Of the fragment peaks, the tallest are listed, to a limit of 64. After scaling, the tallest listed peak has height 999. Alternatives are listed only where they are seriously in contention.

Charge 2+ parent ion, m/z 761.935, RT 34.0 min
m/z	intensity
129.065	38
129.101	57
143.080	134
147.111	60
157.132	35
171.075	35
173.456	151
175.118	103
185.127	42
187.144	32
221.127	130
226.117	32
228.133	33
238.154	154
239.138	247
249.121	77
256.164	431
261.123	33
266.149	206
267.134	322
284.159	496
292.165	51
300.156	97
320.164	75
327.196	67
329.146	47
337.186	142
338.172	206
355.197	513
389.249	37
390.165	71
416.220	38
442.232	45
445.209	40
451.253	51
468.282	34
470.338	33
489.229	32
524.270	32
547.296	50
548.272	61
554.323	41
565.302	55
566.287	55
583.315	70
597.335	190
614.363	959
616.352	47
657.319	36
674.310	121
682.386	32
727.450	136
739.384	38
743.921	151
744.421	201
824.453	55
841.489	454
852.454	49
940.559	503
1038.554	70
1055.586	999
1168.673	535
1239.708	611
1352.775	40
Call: [Acetyl]-QLAIDVNIPQTLR - 30% / something unlisted - 70%
Neutral mass: 1521.855 Da
Marked peaks: y1 (175.118); y3 (389.249); y5 (614.363); y6 (727.450); y7 (841.489); y8 (940.559); y9 (1055.586); y10 (1168.673); y11 (1239.708); y12 (1352.775); b1 (171.075); b2 (284.159); b3 (355.197); b4 (468.282); b5 (583.315); b6 (682.386); y5-NH3 (597.335); y7-NH3 (824.453); y9-NH3 (1038.554); b2-H2O (266.149); b2-NH3 (267.134); b3-H2O (337.186); b3-NH3 (338.172); b4-NH3 (451.253); b5-H2O (565.302); b5-NH3 (566.287); a1 (143.080); a2 (256.164); internal LA (185.127); internal PQ (226.117); internal NI (228.133); internal AID (300.156); internal DVN (329.146); internal IDVN (442.232)

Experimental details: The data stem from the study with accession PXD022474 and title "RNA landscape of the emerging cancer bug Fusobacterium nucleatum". Source species: Fusobacterium nucleatum subsp. nucleatum ATCC 23726. Experimental condition: strain: ATCC 23726. Enzymatic digestion was performed using trypsin. Precursors were fragmented using HCD; instrument: Orbitrap Fusion.